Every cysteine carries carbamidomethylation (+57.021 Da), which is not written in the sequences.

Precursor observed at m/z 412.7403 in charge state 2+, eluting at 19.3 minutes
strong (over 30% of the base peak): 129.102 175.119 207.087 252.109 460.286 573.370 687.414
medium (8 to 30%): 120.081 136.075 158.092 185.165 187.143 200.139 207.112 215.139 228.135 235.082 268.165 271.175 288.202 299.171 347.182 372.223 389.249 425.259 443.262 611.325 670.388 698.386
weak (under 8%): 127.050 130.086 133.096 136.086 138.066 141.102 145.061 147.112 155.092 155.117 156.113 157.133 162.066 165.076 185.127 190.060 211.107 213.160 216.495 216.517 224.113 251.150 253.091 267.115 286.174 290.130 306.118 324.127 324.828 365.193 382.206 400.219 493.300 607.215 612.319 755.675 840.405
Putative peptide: HNIATLR
P(correct): 99%
Also possible: nothing close
Calculated monoisotopic mass: 823.4664 Da; Share of listed intensity explained: 62%; Bonds covered: 6 of 6; Protein match: Iron-sulfur cluster carrier protein (PMI0648, B4ESY7); Position in protein: 90-96; Taxon: Proteus mirabilis; Precursor neutral mass: 823.466 Da
Annotation: 157.13 internal-IA-CO, 158.09 y1-NH3, 175.12 y1, 185.13 internal-IA, 187.14 internal-TL-CO, 200.14 internal-NI-CO, 215.14 internal-TL, 224.11 a2, 228.14 internal-NI, 235.08 b2-NH3, 252.11 b2, 268.17 internal-IAT-H2O, 271.18 y2-NH3, 286.17 internal-IAT, 288.20 y2, 299.17 internal-NIA, 347.18 b3-H2O, 365.19 b3, 372.22 y3-NH3, 389.25 y3, 400.22 internal-NIAT, 443.26 y4-NH3, 460.29 y4, 573.37 y5, 670.39 y6-NH3, 687.41 y6

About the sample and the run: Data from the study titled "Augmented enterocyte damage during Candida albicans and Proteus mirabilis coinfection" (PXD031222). Organisms in this study: Candida albicans and Proteus mirabilis HI4320. Sample conditions: strain: HI4320; medium: KBM cell culture medium; treatment: none (unconditioned medium); time: 5 h. Proteins were digested with trypsin. The experiment used Q Exactive HF as its mass spectrometer.